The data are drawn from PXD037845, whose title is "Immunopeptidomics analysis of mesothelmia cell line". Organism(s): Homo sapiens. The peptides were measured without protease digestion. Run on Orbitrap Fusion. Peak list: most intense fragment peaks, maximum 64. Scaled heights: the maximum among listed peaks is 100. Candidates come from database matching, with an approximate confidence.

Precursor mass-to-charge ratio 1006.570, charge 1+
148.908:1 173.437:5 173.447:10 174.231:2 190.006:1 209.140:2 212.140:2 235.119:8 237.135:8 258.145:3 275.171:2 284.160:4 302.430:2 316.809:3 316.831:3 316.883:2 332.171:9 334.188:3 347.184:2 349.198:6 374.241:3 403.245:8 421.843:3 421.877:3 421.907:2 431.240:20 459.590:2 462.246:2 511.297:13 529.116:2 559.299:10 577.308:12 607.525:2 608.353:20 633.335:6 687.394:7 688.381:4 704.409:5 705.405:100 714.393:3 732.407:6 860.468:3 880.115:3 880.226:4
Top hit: STIPPHVQK (prob. 0.99)
PTMs: none | Calculated monoisotopic mass: 1005.5607 Da | Share of listed intensity explained: 71% | Cleavages seen: 6 of 8 | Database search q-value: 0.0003 | Protein: TGF-beta receptor type-2 (TGFBR2, P37173) | Organism: Homo sapiens
Annotation: HV-CO internal 209.140, PH internal 235.119, HV internal 237.135, y2 275.171, PPH internal 332.171, PHV internal 334.188, y3 374.241, PPHV internal 431.240, PHVQ internal 462.246, y4 511.297, PPHVQ internal 559.299, y5 608.353, b6 633.335, y6-NH3 688.381, a7 704.409, y6 705.405, b7-H2O 714.393, b7 732.407, b8 860.468